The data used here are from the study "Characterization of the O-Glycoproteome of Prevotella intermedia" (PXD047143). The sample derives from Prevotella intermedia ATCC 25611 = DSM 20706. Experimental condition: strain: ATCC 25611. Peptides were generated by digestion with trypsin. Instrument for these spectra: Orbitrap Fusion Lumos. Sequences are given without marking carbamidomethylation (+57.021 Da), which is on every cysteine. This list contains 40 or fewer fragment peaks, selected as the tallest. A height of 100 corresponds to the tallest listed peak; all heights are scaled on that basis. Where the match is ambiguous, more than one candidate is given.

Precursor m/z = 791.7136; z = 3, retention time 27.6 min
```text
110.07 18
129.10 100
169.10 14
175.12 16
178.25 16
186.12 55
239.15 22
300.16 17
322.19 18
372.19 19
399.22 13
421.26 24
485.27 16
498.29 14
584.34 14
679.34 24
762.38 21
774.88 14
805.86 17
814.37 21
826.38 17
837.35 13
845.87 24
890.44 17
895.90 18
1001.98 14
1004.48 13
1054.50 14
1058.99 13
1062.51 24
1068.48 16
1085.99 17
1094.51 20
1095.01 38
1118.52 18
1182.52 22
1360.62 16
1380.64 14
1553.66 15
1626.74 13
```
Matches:
1. GKADIVVHENQNNQM[+15.9949]EEVFR (99%)
Modified residues: oxidation on M15
Calculated monoisotopic mass: 2372.1179 Da
Precursor mass error: +0.4 ppm
Matched intensity: 69%
Backbone bonds with an ion: 14 of 19
Assignments:
```text
110.07 18 [Imm-H]
129.10 100 [unassigned]
169.10 14 [b(2)-NH3]
175.12 16 [y(1)]
178.25 16 [unassigned]
186.12 55 [b(2)]
239.15 22 [b(3)-H2O]
300.16 17 [internal ADI]
322.19 18 [y(2)]
372.19 19 [b(4)]
399.22 13 [internal ADIV]
421.26 24 [y(3)]
485.27 16 [b(5)]
498.29 14 [unassigned]
584.34 14 [b(6)]
679.34 24 [y(5)]
762.38 21 [y(6)-CH4SO]
774.88 14 [unassigned]
805.86 17 [unassigned]
814.37 21 [unassigned]
826.38 17 [y(6)]
837.35 13 [y(13)-NH3^2]
845.87 24 [y(13)^2]
890.44 17 [y(7)-CH4SO]
895.90 18 [unassigned]
1001.98 14 [unassigned]
1004.48 13 [y(8)-CH4SO]
1054.50 14 [unassigned]
1058.99 13 [y(17)^2]
1062.51 24 [y(18)-CH4SO^2]
1068.48 16 [y(8)]
1085.99 17 [y(18)-NH3^2]
1094.51 20 [y(18)^2]
1095.01 38 [y(18)^2 iso1]
1118.52 18 [y(9)-CH4SO]
1182.52 22 [y(9)]
1360.62 16 [y(11)-CH4SO]
1380.64 14 [unassigned]
1553.66 15 [y(12)]
1626.74 13 [unassigned]
```